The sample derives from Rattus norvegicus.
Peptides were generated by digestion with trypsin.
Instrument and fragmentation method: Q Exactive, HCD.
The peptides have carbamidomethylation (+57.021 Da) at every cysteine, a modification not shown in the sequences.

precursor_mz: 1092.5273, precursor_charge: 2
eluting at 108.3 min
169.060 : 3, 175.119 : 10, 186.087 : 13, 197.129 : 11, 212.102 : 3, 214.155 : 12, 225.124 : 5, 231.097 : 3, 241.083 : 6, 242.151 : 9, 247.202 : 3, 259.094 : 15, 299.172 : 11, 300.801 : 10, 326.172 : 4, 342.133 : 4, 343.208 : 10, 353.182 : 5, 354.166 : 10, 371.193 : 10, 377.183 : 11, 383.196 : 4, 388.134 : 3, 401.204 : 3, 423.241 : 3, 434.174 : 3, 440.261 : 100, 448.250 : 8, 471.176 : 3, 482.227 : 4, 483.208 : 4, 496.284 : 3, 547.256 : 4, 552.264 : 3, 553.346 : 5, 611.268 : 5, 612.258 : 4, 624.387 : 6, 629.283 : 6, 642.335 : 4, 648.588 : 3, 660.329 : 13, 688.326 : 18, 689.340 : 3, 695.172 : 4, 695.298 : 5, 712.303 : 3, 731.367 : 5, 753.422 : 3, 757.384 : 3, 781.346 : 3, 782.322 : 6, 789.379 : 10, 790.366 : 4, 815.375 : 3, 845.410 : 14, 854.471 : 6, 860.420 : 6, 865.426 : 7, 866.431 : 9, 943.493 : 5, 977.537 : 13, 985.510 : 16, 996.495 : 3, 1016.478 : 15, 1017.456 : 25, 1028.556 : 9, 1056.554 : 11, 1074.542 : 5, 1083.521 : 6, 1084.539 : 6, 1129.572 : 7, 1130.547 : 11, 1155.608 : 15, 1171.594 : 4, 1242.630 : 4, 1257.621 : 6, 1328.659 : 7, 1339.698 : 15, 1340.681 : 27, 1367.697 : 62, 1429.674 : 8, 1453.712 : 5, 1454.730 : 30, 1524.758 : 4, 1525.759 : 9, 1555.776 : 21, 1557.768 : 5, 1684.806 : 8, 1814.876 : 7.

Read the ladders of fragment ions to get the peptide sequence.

Precursor: m/z 1092.5273; charge: 2+; neutral mass: 2183.040 Da.

The y ions, taken from the C-terminus, build up from water plus a proton (19.018):
y1 175.119: +156.101 = R
y3 343.208: +168.089 = a gap that fits A + P (order open)
y4 440.261: +97.053 = P
y5 553.346: +113.085 = L/I
y6 624.387: +71.041 = A
y7 753.422: +129.035 = E
y8 854.471: +101.049 = T
y9 985.510: +131.039 = M
y11 1155.608: +170.098 = a gap that fits A + V, or G + L/I (order open)
y13 1367.697: +212.089 = a gap that fits D + P (order open)
y14 1454.730: +87.033 = S
y15 1555.776: +101.046 = T
y16 1684.806: +129.030 = E
Remainder from the last y ion to MH+: 499.24 = an unassigned stretch

b-ion ladder, read starting at the N-terminus, from a single proton (1.007):
b2 242.151: +241.144 = a gap that fits L/I + Q (order open)
b3 371.193: +129.042 = E
b5 629.283: +258.090 = tentatively E + E

The complement of y 1684.806 lies 129.06 from b 371.193: E

Reading, N- to C-terminus: {241.144}EEETS{212.089}{170.098}MTEALP{168.089}R (unresolved stretches are given as masses). Any L could be I.

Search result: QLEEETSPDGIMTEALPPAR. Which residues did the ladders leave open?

Gap 241.144 -> QL (241.143)
Gap 212.089 -> PD (212.080)
Gap 170.098 -> GI (170.106)
Gap 168.089 -> PA (168.090)
Peptide mass: 2183.042 Da (calculated).

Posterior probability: 99%
Fragment matches: 175.12 (y1); 214.16 (a2); 225.12 (b2-NH3); 231.10 (ET internal); 241.08 (EE-H2O internal); 242.15 (b2); 259.09 (EE internal); 343.21 (y3); 353.18 (b3-H2O); 354.17 (b3-NH3); 371.19 (b3); 388.13 (EEE internal); 423.24 (y4-NH3); 440.26 (y4); 482.23 (b4-H2O); 483.21 (b4-NH3); 553.35 (y5); 611.27 (b5-H2O); 612.26 (b5-NH3); 624.39 (y6); 629.28 (b5); 753.42 (y7); 854.47 (y8); 985.51 (y9); 1083.52 (prec-H2O++); 1155.61 (y11); 1367.70 (y13); 1454.73 (y14); 1555.78 (y15); 1684.81 (y16)